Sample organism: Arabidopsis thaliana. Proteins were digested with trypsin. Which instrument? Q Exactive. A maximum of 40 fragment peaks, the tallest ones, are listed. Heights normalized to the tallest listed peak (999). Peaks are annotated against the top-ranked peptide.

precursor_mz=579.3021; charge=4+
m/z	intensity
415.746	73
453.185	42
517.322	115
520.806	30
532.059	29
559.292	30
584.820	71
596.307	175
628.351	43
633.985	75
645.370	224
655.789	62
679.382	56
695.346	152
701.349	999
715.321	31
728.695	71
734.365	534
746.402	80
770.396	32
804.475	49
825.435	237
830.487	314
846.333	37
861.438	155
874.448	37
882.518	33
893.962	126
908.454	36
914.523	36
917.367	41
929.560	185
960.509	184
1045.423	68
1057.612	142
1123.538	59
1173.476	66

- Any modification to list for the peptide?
  Yes, report carbamidomethylation on K14.

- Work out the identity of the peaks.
  645.370,y5
830.487,y6
415.746,y6++
929.560,y7
1057.612,y8
679.382,y11++
825.435,y13++
893.962,y14++
596.307,y14+++
701.349,y17+++
734.365,y18+++
628.351,y5-NH3
584.820,y9-NH3++

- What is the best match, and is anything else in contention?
  IVGEEHYETAQQVK(+57.02)QTLQR
P(correct): 0.90

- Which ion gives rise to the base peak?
  The peak at m/z 701.349 belongs to y17+++, i.e. the last 17 residues (GEEHYETAQQVKQTLQR), charge 3+.

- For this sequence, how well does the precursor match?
  With a calculated m/z of 579.3001, the error comes to +3.4 ppm.

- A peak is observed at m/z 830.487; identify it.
  Identity of m/z 830.487: y6 - the last 6 residues (KQTLQR), charge 1+.

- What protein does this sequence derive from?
  ATP synthase subunit beta, chloroplastic (atpB, P19366), residues 379 to 397.